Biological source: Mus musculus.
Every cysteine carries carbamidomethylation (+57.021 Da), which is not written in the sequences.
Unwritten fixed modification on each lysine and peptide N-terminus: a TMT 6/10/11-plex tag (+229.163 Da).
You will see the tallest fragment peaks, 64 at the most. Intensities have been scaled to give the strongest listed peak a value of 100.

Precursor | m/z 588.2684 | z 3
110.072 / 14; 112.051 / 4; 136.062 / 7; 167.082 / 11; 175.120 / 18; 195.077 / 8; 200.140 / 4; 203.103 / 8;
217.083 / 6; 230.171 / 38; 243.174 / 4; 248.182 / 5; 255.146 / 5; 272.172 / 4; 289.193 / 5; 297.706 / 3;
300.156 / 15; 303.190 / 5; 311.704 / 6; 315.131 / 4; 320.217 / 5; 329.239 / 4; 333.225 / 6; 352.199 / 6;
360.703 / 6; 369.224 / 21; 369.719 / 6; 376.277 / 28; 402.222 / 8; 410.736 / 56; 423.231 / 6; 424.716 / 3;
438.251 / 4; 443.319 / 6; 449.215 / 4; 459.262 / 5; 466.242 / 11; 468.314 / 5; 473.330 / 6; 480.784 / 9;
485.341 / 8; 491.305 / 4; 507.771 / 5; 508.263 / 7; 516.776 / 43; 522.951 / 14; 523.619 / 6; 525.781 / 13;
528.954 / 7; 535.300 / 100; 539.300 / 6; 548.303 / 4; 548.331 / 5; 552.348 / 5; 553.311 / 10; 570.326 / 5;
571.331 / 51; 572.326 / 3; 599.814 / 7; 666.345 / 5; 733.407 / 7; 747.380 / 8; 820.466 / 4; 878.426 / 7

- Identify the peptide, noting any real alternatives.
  {"VRHDT[Phospho]PDPS[Phospho]PPR": 0.99}

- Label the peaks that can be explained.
  110.072 = imm H, 175.120 = y1, 230.171 = cleaved tag, 243.174 = b2(2+), 255.146 = y2-17, 272.172 = y2, 303.190 = b3-17(2+), 311.704 = b3(2+), 329.239 = b1, 352.199 = y3-17, 360.703 = b4-17(2+), 369.224 = y3, 410.736 = b5-98(2+), 438.251 = y4-98, 459.262 = b6-98(2+), 468.314 = b2-17, 485.341 = b2, 516.776 = b7-98(2+), 535.300 = y5-98, 747.380 = y7-98, 820.466 = b5-98

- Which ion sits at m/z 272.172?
  m/z 272.172 is assigned as y2, that is, the last 2 residues (PR), charge 1+.